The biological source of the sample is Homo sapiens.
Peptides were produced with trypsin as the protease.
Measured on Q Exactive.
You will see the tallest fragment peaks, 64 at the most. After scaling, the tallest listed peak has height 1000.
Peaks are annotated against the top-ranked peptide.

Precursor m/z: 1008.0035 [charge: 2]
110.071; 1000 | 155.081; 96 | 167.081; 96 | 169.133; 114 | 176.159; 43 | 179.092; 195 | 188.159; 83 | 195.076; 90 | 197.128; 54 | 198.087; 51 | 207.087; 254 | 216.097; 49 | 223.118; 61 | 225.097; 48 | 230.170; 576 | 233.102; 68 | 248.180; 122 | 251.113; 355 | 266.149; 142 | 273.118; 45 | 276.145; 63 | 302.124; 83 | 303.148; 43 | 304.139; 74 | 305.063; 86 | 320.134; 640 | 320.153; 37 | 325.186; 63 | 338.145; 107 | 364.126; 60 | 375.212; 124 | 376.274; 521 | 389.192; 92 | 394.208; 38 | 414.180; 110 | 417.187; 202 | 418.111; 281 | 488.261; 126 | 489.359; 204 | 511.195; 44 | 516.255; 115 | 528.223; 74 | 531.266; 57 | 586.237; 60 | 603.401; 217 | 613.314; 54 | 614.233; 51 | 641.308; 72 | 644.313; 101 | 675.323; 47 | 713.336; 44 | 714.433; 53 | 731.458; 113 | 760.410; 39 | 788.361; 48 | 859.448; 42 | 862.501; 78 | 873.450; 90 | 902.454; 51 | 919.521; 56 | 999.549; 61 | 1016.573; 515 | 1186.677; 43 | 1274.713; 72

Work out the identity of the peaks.
376.274 (y1), 489.359 (y2), 603.401 (y3), 731.458 (y4), 862.501 (y5), 919.521 (y6), 1016.573 (y7), 1186.677 (y9), 251.113 (b2), 418.111 (b3), 614.233 (b5), 714.433 (y4-NH3), 999.549 (y7-NH3), 233.102 (b2-H2O), 320.134 (b3-H3PO4), 417.187 (b4-H3PO4), 516.255 (b5-H3PO4), 644.313 (b6-H3PO4), 788.361 (b8-H3PO4), 223.118 (a2), 586.237 (a5), 155.081 (int PG), 169.133 (int PV-CO), 197.128 (int PV), 198.087 (int QS-H2O), 216.097 (int QS), 273.118 (int QSG), 305.063 (int HS(+79.97)), 325.186 (int PVQ), 364.126 (int S(+79.97)PV), 414.180 (int PGMQ), 528.223 (int PGMQN), 641.308 (int PGMQNL), 110.071 (imm. H), 230.170 (cleaved tag)

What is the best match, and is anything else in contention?
(+42.01)-AHS(+79.97)PVQSGLPGMQNLK(+229.16) (very high, 99%)

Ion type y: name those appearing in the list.
y1, y2, y3, y4, y5, y6, y7 and y9.

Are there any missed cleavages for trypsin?
Missed cleavages: none.

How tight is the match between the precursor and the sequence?
theoretical_mz=1008.0028; error=+0.7 ppm.

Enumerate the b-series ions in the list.
b2, b3 and b5.